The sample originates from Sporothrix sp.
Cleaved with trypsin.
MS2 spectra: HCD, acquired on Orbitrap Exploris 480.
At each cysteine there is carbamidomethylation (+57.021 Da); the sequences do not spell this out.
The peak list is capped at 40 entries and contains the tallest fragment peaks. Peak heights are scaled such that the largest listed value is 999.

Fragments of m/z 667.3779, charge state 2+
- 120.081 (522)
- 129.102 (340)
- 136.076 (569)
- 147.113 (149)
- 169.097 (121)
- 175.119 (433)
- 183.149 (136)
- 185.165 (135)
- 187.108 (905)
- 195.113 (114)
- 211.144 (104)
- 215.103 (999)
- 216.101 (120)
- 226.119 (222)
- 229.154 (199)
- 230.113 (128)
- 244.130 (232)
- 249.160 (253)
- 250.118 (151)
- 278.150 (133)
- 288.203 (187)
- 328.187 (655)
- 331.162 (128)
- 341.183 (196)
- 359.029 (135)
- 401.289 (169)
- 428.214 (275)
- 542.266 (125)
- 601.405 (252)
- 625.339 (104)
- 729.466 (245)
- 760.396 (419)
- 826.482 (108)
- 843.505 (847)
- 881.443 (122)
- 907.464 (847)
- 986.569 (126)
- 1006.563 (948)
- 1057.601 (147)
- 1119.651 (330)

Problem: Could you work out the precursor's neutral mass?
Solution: 1332.741 Da. Working: subtract the proton mass 1.00728 from the m/z, then multiply by 2.

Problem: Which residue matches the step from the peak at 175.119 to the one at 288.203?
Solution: The peaks are 113.084 apart, matching leucine or isoleucine (L/I) with residue mass 113.084.

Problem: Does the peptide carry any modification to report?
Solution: Modifications to report: none.

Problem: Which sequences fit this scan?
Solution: DVLYNQTVLLR (confident, 99%)

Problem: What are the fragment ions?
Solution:
mz,ion
136.076,immonium Y
175.119,y1+
187.108,a2+
215.103,b2+
230.113,QT internal
288.203,y2+
328.187,b3+
401.289,y3+
601.405,y5+
729.466,y6+
826.482,y7-NH3+
843.505,y7+
1006.563,y8+
1119.651,y9+

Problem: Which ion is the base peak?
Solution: m/z: 215.103 | Ion: b2+ | Description: the first 2 residues (DV), charge 1+

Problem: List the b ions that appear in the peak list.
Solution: b2 and b3.